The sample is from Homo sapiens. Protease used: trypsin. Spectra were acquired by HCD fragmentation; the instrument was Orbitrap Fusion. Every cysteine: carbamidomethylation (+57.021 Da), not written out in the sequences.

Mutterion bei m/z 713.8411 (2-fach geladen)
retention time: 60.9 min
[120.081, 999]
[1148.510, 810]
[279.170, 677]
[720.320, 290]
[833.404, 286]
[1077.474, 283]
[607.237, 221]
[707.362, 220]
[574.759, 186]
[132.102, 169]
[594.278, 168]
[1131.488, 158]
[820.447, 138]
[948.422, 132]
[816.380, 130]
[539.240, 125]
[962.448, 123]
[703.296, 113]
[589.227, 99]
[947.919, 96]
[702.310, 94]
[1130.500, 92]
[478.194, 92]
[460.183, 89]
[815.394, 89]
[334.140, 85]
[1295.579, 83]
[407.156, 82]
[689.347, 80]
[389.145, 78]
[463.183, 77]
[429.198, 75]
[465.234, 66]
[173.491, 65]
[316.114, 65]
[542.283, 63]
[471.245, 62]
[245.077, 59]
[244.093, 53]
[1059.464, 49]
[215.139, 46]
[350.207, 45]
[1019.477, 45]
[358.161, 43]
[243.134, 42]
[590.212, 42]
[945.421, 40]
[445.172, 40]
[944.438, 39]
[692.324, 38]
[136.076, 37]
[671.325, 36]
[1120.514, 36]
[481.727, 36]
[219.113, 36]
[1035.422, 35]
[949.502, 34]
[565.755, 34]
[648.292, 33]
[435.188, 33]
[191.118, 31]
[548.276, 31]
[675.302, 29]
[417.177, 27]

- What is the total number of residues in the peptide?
  It has 12 residues.

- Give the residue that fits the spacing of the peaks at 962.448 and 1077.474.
  A residue mass of 115.027, that of aspartate (D), matches the observed gap of 115.026.

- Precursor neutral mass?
  Evaluating 2 × (m/z − 1.00728) gives 1425.668 Da.

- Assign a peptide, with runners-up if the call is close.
    ENYAELLEDAFL, 0.99

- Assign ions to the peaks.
  F immonium = 120.08, y1 = 132.10, Y immonium = 136.08, AF-CO internal = 191.12, EL-CO internal = 215.14, AF internal = 219.11, EL internal = 243.13, b2 = 244.09, ED internal = 245.08, y2 = 279.17, EDA internal = 316.11, DAF internal = 334.14, y3 = 350.21, LED internal = 358.16, b3-H2O = 389.15, b3 = 407.16, LEDA internal = 429.20, b4-H2O = 460.18, EDAF internal = 463.18, y4 = 465.23, LLED internal = 471.25, b4 = 478.19, b5-H2O = 589.23, b5-NH3 = 590.21, y5 = 594.28, b5 = 607.24, y6-H2O = 689.35, a6 = 692.32, b6-H2O = 702.31, b6-NH3 = 703.30, y6 = 707.36, b6 = 720.32, b7-H2O = 815.39, b7-NH3 = 816.38, y7 = 820.45, b7 = 833.40, b8-H2O = 944.44, b8-NH3 = 945.42, b8 = 962.45, b9-H2O = 1059.46, b9 = 1077.47, a10 = 1120.51, b10-H2O = 1130.50, b10-NH3 = 1131.49, b10 = 1148.51, b11 = 1295.58

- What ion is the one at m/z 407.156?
  The peak at m/z 407.156 is the ion b3, which here means the first 3 residues (ENY), charge 1+.